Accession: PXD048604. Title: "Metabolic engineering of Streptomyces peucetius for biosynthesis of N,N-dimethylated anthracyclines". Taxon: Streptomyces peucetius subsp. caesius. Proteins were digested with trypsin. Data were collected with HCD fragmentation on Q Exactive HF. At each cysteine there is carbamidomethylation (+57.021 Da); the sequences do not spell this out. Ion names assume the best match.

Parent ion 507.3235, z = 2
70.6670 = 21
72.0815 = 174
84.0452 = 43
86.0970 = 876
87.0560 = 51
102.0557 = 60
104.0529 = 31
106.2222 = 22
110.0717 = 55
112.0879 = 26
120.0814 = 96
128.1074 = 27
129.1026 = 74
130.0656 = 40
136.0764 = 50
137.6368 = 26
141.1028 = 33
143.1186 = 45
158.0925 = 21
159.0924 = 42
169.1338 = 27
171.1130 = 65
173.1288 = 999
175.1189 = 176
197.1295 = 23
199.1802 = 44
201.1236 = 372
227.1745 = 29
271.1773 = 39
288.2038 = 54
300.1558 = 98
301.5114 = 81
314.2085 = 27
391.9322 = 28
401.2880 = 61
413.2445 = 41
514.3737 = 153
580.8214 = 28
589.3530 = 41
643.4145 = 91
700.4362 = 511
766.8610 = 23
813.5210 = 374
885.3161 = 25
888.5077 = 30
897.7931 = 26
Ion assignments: 175.12 (y1), 288.20 (y2), 401.29 (y3), 514.37 (y4), 643.41 (y5), 700.44 (y6), 813.52 (y7), 201.12 (b2), 314.21 (b3), 158.09 (y1-NH3), 271.18 (y2-NH3), 173.13 (a2), 143.12 (internal LG-CO), 171.11 (internal LG), 199.18 (internal LL-CO), 227.17 (internal LL), 300.16 (internal LGE), 84.05 (imm(E-H2O)), 86.10 (imm(L/I)), 102.06 (imm(E)), 112.09 (imm(R-NH3))
Best hit: SLLGELLIR (confidence 0.99)
PTMs: none | Calculated monoisotopic mass: 1012.6281 Da | Precursor error: +4.3 ppm | Share of listed intensity explained: 79% | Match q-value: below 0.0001 | Protein match: MarR family transcriptional regulator (OGH68_17230, A0ABY6IA32) | Location: 161-169 | Species: Streptomyces peucetius